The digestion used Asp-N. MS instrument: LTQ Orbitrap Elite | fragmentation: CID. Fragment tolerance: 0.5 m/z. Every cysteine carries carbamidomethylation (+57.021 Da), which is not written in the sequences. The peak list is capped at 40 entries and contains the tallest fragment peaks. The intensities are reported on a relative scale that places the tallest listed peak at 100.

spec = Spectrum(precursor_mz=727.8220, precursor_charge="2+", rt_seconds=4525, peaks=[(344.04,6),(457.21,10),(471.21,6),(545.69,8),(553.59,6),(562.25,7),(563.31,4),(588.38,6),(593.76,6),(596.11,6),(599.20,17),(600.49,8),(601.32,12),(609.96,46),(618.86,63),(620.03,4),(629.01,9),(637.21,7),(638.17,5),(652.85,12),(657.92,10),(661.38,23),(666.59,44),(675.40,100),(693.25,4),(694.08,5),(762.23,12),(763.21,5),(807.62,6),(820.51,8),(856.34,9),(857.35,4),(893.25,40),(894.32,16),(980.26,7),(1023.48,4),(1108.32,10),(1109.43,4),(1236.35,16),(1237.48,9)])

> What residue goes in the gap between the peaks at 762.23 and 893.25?
The residue matching the gap of 131.02 is methionine (M), residue mass 131.04.

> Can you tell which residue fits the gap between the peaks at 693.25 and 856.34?
Difference 163.09, in line with tyrosine (Y) (residue mass 163.06).

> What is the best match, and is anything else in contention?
{"DHFAQYMSQQIS": "almost certain, 99%"}

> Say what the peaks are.
- 457.21: y4-H2O
- 471.21: b4
- 562.25: y5
- 599.20: b5
- 618.86: b10++
- 661.38: y11-H2O++
- 675.40: b11++
- 693.25: y6
- 762.23: b6
- 763.21: b6 isotope
- 856.34: y7
- 857.35: y7 isotope
- 893.25: b7
- 894.32: b7 isotope
- 980.26: b8
- 1108.32: b9
- 1109.43: b9 isotope
- 1236.35: b10
- 1237.48: b10 isotope

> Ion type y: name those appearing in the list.
y5, y6 and y7.

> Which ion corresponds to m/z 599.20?
What appears at m/z 599.20 is b5, namely the first 5 residues (DHFAQ), charge 1+.

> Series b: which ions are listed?
b4, b5, b6, b7, b8, b9, b10 and b11.